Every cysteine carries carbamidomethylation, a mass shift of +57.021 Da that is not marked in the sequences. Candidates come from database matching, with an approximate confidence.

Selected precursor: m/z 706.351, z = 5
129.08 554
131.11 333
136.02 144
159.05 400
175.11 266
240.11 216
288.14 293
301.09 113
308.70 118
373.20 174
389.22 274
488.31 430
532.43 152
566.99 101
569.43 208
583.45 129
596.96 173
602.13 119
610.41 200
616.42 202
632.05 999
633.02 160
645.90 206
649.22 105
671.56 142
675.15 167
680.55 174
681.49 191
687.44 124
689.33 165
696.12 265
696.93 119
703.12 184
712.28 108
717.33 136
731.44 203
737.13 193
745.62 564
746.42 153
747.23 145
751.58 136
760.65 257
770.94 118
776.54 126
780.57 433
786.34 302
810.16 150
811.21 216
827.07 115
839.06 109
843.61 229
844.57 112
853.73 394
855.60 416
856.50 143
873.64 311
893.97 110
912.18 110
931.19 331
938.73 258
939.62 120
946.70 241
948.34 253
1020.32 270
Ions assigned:
131.11 a2
136.02 imm. Y
159.05 b2
175.11 y1
288.14 b3
308.70 y5(2+)
389.22 y3
488.31 y4
583.45 y10(2+)
610.41 b10(2+)
616.42 y5
632.05 y11(2+)
645.90 b11(2+)
681.49 b12(2+)
696.12 y12(2+)
731.44 y6
745.62 b13(2+)
760.65 y13(2+)
827.07 b14(2+)
853.73 y15(2+)
855.60 b15(2+)
912.18 b16(2+)
938.73 y17(2+)
1020.32 y18(2+)
Hits:
* SAEVYHYMTHAAQYGLSVEKPSFSLDKVVDR - very high, 99%
PTMs: none; Elemental formula: C158H239N41O49S; Intensity explained: 49%; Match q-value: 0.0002

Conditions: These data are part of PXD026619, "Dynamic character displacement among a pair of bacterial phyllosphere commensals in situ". Species in the dataset: Rhizobium sp. Leaf68 and Sphingomonas sp. Leaf257. The peptides come from proteins digested with trypsin. MS instrument: Orbitrap Fusion | fragmentation: HCD. Fragment masses are of low resolution, good to about 0.5 m/z.